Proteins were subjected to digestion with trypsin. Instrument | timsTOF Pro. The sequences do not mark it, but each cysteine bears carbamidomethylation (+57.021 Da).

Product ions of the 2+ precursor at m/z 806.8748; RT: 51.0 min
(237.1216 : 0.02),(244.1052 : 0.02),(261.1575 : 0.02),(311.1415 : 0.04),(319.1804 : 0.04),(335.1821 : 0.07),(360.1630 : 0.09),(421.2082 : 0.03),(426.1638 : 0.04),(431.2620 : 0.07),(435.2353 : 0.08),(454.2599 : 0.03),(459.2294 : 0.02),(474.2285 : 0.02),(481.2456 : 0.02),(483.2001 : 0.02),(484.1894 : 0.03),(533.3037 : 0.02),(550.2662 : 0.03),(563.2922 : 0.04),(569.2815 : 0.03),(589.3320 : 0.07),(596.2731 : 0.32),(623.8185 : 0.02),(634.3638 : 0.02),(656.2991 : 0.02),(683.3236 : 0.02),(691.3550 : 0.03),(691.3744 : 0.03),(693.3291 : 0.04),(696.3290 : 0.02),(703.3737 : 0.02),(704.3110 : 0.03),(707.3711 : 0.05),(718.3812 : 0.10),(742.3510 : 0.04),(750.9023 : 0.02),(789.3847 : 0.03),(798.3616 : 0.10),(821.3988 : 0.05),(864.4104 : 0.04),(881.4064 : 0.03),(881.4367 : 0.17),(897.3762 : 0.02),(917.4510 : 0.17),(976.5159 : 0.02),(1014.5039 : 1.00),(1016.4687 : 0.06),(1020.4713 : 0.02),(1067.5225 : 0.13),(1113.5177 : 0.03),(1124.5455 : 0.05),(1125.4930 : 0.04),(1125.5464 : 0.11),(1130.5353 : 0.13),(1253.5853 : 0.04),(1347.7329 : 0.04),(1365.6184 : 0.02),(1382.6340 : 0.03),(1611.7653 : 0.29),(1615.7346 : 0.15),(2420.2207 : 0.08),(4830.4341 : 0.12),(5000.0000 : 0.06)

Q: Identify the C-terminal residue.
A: That is lysine (K).

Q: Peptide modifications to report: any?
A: Nope.

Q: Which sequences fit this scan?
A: MVEEGWYEGTLNGK, near certain, 98%

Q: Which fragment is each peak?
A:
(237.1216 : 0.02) ?,(244.1052 : 0.02) ?,(261.1575 : 0.02) ?,(311.1415 : 0.04) ?,(319.1804 : 0.04) ?,(335.1821 : 0.07) ?,(360.1630 : 0.09) b3,(421.2082 : 0.03) ?,(426.1638 : 0.04) ?,(431.2620 : 0.07) y4,(435.2353 : 0.08) ?,(454.2599 : 0.03) ?,(459.2294 : 0.02) ?,(474.2285 : 0.02) ?,(481.2456 : 0.02) ?,(483.2001 : 0.02) ?,(484.1894 : 0.03) ?,(533.3037 : 0.02) ?,(550.2662 : 0.03) ?,(563.2922 : 0.04) ?,(569.2815 : 0.03) ?,(589.3320 : 0.07) y6,(596.2731 : 0.32) ?,(623.8185 : 0.02) ?,(634.3638 : 0.02) ?,(656.2991 : 0.02) ?,(683.3236 : 0.02) ?,(691.3550 : 0.03) ?,(691.3744 : 0.03) ?,(693.3291 : 0.04) ?,(696.3290 : 0.02) ?,(703.3737 : 0.02) ?,(704.3110 : 0.03) ?,(707.3711 : 0.05) ?,(718.3812 : 0.10) y7,(742.3510 : 0.04) ?,(750.9023 : 0.02) ?,(789.3847 : 0.03) ?,(798.3616 : 0.10) precursor-NH3++,(821.3988 : 0.05) ?,(864.4104 : 0.04) y8-NH3,(881.4064 : 0.03) ?,(881.4367 : 0.17) y8,(897.3762 : 0.02) ?,(917.4510 : 0.17) ?,(976.5159 : 0.02) ?,(1014.5039 : 1.00) ?,(1016.4687 : 0.06) ?,(1020.4713 : 0.02) ?,(1067.5225 : 0.13) y9,(1113.5177 : 0.03) ?,(1124.5455 : 0.05) y10,(1125.4930 : 0.04) ?,(1125.5464 : 0.11) ?,(1130.5353 : 0.13) ?,(1253.5853 : 0.04) y11,(1347.7329 : 0.04) ?,(1365.6184 : 0.02) y12-NH3,(1382.6340 : 0.03) y12,(1611.7653 : 0.29) ?,(1615.7346 : 0.15) ?,(2420.2207 : 0.08) ?,(4830.4341 : 0.12) ?,(5000.0000 : 0.06) ?
Probably co-isolated: LGYFDPPEQQPYR, charge 2, m/z 805.39; its peaks: 435.24 = y3; 481.25 = b4; 596.27 = b5; 691.36 = y5; 693.33 = b6; 917.45 = y7; 1014.50 = y8